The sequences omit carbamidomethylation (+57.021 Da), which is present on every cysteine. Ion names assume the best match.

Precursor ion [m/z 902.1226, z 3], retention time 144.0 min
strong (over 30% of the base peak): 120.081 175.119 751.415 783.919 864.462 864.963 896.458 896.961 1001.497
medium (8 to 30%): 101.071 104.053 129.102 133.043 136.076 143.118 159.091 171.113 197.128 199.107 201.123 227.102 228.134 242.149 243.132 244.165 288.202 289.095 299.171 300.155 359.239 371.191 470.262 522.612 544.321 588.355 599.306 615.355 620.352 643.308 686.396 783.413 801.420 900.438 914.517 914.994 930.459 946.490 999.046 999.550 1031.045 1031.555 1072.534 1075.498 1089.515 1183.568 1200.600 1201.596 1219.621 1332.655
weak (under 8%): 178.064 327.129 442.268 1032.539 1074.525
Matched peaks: y1+ 175.119, y2+ 288.202, y3+ 359.239, y5+ 544.321, y6+ 615.355, y7+ 686.396, y8+ 801.420, y9+ 930.459, y10+ 1001.497, y11+ 1072.534, y12+ 1200.600, b2+ 171.113, b3+ 300.155, b4+ 371.191, b7+ 643.308, y8-H2O+ 783.413, y12-NH3+ 1183.568, b11-H2O+ 1075.498, a2+ 143.118, p-NH3+++ 896.458, int(QAV) 299.171, int(SILQ) 442.268, Imm-Q 101.071, Imm-Y 136.076
Potential peptides: {"AVEASNAYSSILQAVQAAEDAAGQALR": 0.99}
Chemical formula: C114H186N34O42; Share of listed intensity explained: 39%; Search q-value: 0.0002; Order not shown by the fragments: A1-V2, S5-A7, Y8-V15, G23-Q24

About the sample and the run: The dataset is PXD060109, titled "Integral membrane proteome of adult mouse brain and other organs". The sample was sourced from Mus musculus. Experimental condition: genotype: wild type; material: intestine; extract: integral membrane fraction (carbonate-extracted); time: adult. Peptides were generated by digestion with trypsin.